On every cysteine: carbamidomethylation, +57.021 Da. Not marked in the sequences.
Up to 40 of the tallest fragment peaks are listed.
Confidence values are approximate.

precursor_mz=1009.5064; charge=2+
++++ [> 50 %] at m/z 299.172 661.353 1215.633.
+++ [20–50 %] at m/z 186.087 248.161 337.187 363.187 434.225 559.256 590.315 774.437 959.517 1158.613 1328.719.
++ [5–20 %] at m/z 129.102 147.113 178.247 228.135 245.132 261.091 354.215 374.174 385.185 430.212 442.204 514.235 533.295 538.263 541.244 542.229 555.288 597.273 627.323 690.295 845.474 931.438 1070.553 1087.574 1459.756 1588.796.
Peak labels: 147.113 y1 +K | 1158.613 y12 | 1215.633 y13 +G | 1328.719 y14 +L | 1459.756 y15 +M | 1588.796 y16 +E | 186.087 b2 +AN | 299.172 b3 +L | 430.212 b4 +M | 559.256 b5 +E | 690.295 b6 +M | 129.102 y1-H2O | 541.244 b5-H2O | 542.229 b5-NH3 | 228.135 int NL | 245.132 int LM | 261.091 int ME | 374.174 int LME
Match: ANLMEMLGTQNAIAGVADAK
Conf.: 0.90
Elemental formula: C84H144N24O29S2 | Theoretical neutral mass: 2016.9972 Da | Mass error: +0.5 ppm | Matched intensity: 49% | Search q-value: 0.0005 | Protein match: Fe/B12 periplasmic-binding domain-containing protein (PIOMA14_I_0832, A0A0S3UIK0) | Neutral mass: 2016.998 Da | Termini: one end was not made by the enzyme | Residues the ladder does not order: A1-N2, T9-A19

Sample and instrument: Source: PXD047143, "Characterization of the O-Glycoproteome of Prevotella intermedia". The sample material stems from Prevotella intermedia ATCC 25611 = DSM 20706. The peptides result from digestion with trypsin. Which instrument? Orbitrap Fusion Lumos.